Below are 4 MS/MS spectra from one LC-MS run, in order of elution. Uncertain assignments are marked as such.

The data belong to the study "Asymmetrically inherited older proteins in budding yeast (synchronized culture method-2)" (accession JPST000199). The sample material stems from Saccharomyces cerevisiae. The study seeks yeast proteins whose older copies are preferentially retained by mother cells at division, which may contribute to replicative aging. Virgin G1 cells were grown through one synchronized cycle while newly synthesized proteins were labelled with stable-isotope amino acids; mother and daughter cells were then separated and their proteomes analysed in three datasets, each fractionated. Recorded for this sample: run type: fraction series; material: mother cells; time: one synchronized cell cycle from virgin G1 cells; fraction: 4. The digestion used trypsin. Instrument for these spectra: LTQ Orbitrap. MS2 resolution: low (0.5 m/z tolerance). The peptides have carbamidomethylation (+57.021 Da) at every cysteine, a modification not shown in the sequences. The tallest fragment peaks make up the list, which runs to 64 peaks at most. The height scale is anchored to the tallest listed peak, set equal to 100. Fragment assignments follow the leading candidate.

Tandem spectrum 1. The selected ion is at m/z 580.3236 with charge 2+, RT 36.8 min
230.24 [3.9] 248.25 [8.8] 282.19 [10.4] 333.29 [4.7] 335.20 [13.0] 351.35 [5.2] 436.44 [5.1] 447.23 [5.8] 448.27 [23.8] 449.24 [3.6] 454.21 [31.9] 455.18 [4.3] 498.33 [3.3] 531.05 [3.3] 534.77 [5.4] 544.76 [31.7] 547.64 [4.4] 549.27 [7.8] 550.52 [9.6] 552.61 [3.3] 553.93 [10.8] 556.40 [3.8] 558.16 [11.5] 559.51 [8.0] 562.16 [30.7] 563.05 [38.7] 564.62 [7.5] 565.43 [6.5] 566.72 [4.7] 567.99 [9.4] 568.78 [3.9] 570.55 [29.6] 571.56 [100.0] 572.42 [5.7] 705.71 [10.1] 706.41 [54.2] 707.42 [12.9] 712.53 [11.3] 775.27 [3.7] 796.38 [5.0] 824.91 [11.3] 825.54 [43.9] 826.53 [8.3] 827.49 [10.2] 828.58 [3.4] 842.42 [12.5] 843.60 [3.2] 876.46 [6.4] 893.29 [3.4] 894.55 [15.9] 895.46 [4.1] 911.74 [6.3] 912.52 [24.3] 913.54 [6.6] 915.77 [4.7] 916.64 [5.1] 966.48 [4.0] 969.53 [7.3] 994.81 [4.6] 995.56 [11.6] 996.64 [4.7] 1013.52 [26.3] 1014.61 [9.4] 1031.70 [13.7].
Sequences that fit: unknown
Observed mass: 1158.633 Da

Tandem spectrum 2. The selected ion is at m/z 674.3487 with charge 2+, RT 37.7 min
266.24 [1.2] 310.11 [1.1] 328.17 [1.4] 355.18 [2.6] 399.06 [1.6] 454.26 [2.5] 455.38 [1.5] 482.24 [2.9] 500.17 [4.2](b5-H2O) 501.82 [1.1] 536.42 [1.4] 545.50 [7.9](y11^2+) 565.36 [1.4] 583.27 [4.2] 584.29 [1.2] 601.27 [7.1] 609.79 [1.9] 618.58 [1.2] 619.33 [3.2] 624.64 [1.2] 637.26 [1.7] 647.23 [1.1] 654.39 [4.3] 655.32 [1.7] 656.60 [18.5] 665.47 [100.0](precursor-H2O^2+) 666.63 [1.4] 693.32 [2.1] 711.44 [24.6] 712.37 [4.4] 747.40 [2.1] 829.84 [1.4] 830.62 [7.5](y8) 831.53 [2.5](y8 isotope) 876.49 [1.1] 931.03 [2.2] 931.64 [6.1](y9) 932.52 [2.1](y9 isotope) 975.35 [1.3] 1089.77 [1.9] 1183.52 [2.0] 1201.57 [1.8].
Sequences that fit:
#1 EESATLGAEVAHK(+6) | 0.85
PTMs: a heavy SILAC label on K13
Backbone bonds with an ion: 3 of 12
Species: Saccharomyces cerevisiae
Observed mass: 1346.683 Da

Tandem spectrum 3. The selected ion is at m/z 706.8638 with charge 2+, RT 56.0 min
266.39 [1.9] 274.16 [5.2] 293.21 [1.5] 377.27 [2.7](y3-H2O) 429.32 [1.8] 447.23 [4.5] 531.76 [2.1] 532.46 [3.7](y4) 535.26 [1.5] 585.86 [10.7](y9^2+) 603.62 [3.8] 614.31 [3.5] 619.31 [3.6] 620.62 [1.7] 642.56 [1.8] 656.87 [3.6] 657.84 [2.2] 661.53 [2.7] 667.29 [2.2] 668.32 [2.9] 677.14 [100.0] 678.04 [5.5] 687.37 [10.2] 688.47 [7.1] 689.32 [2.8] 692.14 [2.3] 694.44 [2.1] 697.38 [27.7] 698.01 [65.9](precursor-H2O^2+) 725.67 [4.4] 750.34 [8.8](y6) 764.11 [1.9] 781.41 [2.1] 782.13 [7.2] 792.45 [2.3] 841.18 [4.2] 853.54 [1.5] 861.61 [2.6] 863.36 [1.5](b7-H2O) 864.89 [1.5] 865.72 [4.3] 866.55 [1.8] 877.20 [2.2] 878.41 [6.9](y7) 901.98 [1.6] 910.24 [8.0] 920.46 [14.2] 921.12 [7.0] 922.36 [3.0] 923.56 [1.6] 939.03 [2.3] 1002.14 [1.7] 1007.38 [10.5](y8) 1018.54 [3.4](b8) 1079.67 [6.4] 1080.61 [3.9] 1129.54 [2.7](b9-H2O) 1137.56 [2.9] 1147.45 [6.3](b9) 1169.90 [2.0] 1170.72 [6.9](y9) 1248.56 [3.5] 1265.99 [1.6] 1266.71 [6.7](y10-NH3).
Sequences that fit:
#1 EIYEQFAHELK(+6) | 0.99
PTMs: a heavy SILAC label on K11
Backbone bonds with an ion: 7 of 10
Species: Saccharomyces cerevisiae
Observed mass: 1411.713 Da

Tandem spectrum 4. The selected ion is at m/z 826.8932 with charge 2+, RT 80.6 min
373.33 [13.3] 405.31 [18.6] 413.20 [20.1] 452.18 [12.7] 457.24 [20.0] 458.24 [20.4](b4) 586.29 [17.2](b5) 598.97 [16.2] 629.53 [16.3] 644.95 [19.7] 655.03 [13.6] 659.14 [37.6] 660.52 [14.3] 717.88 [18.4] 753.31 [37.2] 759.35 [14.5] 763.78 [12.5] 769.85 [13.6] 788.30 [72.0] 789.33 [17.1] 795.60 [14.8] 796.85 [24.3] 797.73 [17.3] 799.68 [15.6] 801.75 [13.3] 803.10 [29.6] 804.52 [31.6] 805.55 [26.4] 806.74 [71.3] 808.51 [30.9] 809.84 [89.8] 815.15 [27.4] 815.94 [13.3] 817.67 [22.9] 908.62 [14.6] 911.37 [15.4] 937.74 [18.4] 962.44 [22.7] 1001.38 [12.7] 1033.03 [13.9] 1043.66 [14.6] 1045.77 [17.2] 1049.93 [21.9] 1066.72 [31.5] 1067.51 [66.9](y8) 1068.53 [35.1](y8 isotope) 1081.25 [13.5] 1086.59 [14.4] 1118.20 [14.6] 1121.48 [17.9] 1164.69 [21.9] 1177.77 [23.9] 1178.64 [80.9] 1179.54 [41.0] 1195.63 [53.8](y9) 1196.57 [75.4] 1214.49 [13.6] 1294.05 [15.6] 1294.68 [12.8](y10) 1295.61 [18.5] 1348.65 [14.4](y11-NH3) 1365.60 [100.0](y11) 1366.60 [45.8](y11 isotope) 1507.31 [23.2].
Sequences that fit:
#1 WTAVQCLESDYFK(+6) | 0.45
Observed mass: 1651.772 Da